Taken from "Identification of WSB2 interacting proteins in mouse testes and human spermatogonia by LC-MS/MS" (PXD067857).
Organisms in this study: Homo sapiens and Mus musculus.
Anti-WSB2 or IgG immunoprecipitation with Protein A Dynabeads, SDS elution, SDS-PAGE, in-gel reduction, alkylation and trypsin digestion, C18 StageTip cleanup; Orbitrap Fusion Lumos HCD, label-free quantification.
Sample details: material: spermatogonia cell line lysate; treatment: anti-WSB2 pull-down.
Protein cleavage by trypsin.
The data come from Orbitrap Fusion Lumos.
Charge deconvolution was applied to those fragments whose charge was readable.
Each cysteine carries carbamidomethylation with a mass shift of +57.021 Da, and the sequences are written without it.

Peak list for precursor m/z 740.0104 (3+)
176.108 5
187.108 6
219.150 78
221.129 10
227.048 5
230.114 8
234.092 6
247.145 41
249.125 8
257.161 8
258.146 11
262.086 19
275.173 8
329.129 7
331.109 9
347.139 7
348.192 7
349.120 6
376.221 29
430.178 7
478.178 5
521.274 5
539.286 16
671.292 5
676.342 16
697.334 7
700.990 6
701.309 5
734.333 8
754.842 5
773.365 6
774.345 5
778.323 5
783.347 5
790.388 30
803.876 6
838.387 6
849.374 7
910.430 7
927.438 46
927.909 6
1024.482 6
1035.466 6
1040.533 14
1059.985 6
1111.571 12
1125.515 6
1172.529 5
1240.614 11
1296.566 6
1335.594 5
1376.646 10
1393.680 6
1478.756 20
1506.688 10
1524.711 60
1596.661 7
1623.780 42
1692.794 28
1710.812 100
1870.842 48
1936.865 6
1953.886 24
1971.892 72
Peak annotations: 187.108 int. SV; 219.150 a2; 221.129 int. FT-CO; 230.114 int. TQ; 234.092 int. TC-CO; 247.145 b2; 249.125 int. FT; 257.161 y2-H2O; 258.146 y2-NH3; 262.086 int. TC; 275.173 y2; 329.129 int. CSV-H2O; 331.109 int. TCS-H2O; 347.139 int. CSV; 348.192 b3; 349.120 int. TCS; 376.221 y3; 478.178 int. CSVM; 521.274 y4-H2O; 539.286 y4; 676.342 y5; 697.334 y11 2+; 734.333 precursor-NH3 3+; 773.365 y6-NH3; 790.388 y6; 803.876 y13-NH3 2+; 910.430 y7-NH3; 1040.533 y8; 1059.985 y17 2+; 1111.571 y9; 1240.614 y10; 1376.646 y11-NH3; 1393.680 y11; 1506.688 y12-H2O; 1524.711 y12; 1623.780 y13; 1692.794 y14-H2O; 1710.812 y14; 1870.842 y15; 1953.886 y16-H2O; 1971.892 y16
Call: VFTCSVMH(ox)EALHNHYTQK
Chance of being right: 85%
Competing matches: VFTCSVM(ox)HEALHNHYTQK 10%
The site of the modification is ambiguous.
Mods: oxidation on H8; Elemental formula: C96H144N28O29S2; Explained intensity: 82%; Backbone bonds with an ion: 15 of 17; Precursor neutral mass: 2217.009 Da